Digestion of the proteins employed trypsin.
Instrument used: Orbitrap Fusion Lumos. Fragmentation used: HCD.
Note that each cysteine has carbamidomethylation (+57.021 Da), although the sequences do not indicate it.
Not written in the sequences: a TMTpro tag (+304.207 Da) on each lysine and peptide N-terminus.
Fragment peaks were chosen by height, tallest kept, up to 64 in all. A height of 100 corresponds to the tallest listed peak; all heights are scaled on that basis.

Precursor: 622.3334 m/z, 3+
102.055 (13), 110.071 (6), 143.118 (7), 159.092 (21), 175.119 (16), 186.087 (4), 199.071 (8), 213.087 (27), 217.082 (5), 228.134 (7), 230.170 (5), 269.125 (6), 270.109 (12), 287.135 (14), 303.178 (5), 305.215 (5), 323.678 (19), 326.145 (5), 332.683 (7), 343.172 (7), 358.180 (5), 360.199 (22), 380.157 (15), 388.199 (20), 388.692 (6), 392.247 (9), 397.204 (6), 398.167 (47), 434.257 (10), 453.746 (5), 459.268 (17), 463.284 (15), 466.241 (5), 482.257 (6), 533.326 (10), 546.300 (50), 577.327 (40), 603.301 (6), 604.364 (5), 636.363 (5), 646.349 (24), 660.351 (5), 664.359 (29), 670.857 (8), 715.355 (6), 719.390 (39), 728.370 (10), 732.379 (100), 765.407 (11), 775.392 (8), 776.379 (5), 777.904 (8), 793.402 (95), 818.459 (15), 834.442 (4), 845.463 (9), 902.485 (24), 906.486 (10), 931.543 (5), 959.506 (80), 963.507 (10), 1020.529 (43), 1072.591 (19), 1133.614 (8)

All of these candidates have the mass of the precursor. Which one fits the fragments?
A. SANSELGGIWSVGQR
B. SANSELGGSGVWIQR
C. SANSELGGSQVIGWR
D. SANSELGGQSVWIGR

A. Matches (b and y ions) = 19 for A, 14 for B, 13 for C and 13 for D.

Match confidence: very strong
Ion assignments:
y1 175.119
y2 303.178
y3 360.199
y4 459.268
y5 546.300
y6 732.379
y7 845.463
y8 902.485
y9 959.506
y10 1072.591
b1 392.247
b2 463.284
b3 577.327
b4 664.359
b5 793.402
b6 906.486
b7 963.507
b8 1020.529
b9 1133.614
y3-NH3 343.172
y6-NH3 715.355
y6-NH3 2+ 358.180
y14-H2O 2+ 728.370
b4-H2O 646.349
b5-H2O 775.392
b5-NH3 776.379
a4 636.363
a5 765.407
int(AN) 186.087
int(SE-H2O) 199.071
int(SE) 217.082
int(LGG) 228.134
imm. E 102.055
imm. W 159.092
tag ion 305.215